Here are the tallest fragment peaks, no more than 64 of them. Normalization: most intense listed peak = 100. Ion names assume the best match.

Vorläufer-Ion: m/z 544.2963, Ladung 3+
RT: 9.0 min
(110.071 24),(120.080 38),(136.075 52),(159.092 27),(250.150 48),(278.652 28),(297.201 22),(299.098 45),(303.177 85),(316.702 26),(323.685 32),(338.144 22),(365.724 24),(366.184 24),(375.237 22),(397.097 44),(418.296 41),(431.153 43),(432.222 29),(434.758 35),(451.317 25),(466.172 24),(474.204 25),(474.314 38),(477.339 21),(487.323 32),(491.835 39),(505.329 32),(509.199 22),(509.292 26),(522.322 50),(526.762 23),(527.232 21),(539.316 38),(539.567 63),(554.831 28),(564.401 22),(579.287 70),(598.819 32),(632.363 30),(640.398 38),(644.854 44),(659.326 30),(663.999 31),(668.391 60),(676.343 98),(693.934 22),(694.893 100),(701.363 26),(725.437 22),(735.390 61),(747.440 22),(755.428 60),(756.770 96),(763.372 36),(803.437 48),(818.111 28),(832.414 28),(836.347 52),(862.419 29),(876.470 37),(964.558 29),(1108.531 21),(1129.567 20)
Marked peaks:
120.08 → imm F
136.08 → imm Y
303.18 → y2
418.30 → b1
432.22 → y3
477.34 → a2
487.32 → b2-H2O
505.33 → b2
579.29 → y4
640.40 → a3
659.33 → y5-NH3
668.39 → b3
676.34 → y5
755.43 → b4
763.37 → y6
876.47 → y7
1108.53 → y9-H2O
Candidate: [TMTpro]-ISYSLSPFEQR (prob. 0.99)
Molecular formula: C68[13C]7H116N16[15N]2O22; Calculated mass: 1629.8687 Da; Precursor error: -1.0 ppm; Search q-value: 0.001; Peptide ends: one end was not made by the enzyme; Residues whose order the peaks leave open: Q10-R11

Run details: The sample analysed here came from Homo sapiens. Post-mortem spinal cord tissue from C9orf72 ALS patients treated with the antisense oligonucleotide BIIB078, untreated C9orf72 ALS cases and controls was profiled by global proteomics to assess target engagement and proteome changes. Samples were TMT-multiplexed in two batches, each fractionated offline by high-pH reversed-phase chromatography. Sample conditions: run type: fraction series; material: spinal cord tissue; extract: high-pH reversed-phase peptide fraction; fraction: 05. Digested with trypsin. Fragmentation was carried out by HCD, with Orbitrap Astral as the instrument.